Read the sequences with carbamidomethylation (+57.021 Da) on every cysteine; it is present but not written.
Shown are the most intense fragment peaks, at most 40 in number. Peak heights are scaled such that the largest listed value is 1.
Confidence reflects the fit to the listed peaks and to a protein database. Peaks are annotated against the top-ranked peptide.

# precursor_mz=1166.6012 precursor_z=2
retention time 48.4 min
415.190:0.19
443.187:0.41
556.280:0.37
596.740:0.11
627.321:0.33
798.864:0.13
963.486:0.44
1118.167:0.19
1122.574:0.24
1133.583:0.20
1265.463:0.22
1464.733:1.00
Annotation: 963.486 y9, 1464.733 y14, 443.187 b4, 556.280 b5 +L, 627.321 b6 +A
Assignment: [Gln->pyro-Glu]-QPAYLALQPFGTVPAVVDGDYK (low)
Observed mass: 2331.188 Da

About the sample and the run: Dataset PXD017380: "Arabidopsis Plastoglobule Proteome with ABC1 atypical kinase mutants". Organism(s): Arabidopsis thaliana. The proteins had been digested by trypsin. Analysis was carried out on Q Exactive.